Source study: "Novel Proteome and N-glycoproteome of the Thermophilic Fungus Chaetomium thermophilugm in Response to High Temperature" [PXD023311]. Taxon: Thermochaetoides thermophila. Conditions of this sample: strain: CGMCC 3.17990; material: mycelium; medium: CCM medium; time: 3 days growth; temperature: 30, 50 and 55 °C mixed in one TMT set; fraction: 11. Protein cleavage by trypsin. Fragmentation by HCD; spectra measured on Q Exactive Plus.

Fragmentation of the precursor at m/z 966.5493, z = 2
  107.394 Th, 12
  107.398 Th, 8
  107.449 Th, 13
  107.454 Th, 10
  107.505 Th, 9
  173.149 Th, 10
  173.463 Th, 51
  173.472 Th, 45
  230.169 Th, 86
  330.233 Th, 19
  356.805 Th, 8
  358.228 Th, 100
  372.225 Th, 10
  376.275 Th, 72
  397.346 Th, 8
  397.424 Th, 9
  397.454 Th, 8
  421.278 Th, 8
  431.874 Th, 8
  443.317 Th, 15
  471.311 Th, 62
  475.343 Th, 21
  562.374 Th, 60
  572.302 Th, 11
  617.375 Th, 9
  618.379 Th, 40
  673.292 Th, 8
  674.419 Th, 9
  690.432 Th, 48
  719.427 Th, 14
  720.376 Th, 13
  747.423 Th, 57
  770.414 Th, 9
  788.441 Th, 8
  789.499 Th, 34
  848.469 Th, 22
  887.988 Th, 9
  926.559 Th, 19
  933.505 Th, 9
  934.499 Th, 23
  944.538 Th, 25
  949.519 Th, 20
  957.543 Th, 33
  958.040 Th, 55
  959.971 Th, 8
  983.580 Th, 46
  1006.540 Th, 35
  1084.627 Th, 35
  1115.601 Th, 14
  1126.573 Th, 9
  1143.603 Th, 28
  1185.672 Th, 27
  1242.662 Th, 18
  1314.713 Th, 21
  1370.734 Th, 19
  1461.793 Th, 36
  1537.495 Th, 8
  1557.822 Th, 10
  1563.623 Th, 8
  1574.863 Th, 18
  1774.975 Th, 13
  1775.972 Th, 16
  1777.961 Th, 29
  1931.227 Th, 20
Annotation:
- y1, 376.275
- y2, 475.343
- y3, 562.374
- y4, 690.432
- y5, 789.499
- y6, 926.559
- y7, 983.580
- y8, 1084.627
- y9, 1185.672
- y10, 1314.713
- y11, 1461.793
- y12, 1574.863
- b1, 358.228
- b2, 471.311
- b3, 618.379
- b4, 747.423
- b5, 848.469
- b6, 949.519
- b7, 1006.540
- b8, 1143.603
- b8++, 572.302
- b9, 1242.662
- b10, 1370.734
- b8-NH3, 1126.573
- b11-H2O++, 720.376
- a1, 330.233
- a2, 443.317
- a4, 719.427
- a8, 1115.601
- precursor-H2O++, 957.543
- precursor-NH3++, 958.040
- tag ion, 230.169
Sequences that fit:
1. [TMT6plex]-QIFETTGHVQSVK[TMT6plex] | firm
Modified residues: a TMT 6/10/11-plex tag on the N-terminus and a TMT 6/10/11-plex tag on K13; Elemental formula: C81[13C]8H144N20[15N]2O25; Monoisotopic mass: 1931.0882 Da; Bonds covered: 12 of 12; Protein's organism: Chaetomium thermophilum; Order taken from the database: none